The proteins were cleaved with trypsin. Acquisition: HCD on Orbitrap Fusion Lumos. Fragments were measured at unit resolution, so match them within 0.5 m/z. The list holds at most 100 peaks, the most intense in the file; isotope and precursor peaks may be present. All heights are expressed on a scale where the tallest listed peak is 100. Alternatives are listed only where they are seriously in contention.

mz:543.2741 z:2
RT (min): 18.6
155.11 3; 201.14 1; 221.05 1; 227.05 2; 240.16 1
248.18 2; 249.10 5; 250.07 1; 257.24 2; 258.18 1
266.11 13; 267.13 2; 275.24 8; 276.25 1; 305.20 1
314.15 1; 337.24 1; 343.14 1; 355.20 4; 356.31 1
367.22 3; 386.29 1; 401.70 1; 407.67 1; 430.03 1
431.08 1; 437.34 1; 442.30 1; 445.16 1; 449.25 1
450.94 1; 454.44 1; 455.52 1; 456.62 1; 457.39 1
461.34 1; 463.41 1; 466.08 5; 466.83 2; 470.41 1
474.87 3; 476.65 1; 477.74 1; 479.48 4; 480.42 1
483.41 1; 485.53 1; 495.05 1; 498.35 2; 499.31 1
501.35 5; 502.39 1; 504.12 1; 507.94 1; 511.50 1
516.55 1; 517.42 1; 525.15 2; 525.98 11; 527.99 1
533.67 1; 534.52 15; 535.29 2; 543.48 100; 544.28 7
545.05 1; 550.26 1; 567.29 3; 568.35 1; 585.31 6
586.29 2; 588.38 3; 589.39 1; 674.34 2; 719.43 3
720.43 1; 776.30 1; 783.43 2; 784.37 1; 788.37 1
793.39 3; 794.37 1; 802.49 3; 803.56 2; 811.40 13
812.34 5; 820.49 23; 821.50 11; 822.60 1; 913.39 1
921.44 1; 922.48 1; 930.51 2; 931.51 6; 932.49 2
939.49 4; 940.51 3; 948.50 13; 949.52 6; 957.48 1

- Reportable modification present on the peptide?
  None to report.

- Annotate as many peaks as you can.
  248.18 = b2-H2O; 249.10 = b2-NH3; 257.24 = y2-H2O; 266.11 = b2; 275.24 = y2; 367.22 = b3; 386.29 = y3-H2O; 474.87 = y8^2+; 483.41 = y4-H2O; 498.35 = b4; 499.31 = b4 isotope; 501.35 = y4; 502.39 = y4 isotope; 534.52 = precursor-H2O^2+; 567.29 = b5-H2O; 585.31 = b5; 586.29 = b5 isotope; 588.38 = y5; 589.39 = y5 isotope; 719.43 = y6; 720.43 = y6 isotope; 783.43 = a7; 793.39 = b7-H2O; 802.49 = y7-H2O; 803.56 = y7-H2O isotope; 811.40 = b7; 812.34 = b7 isotope; 820.49 = y7; 821.50 = y7 isotope; 921.44 = b8-H2O; 922.48 = b8-NH3; 930.51 = y8-H2O; 931.51 = y8-NH3; 932.49 = y8-NH3 isotope; 939.49 = b8; 940.51 = b8 isotope; 948.50 = y8; 949.52 = y8 isotope

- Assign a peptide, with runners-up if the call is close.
  HQTMSPEKK
How sure: very strong
Alternatives: none

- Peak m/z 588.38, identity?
  The ion y5 gives the peak at m/z 588.38; it corresponds to the last 5 residues (SPEKK), charge 1+.

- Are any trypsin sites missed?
  Missed sites: 1, after K8.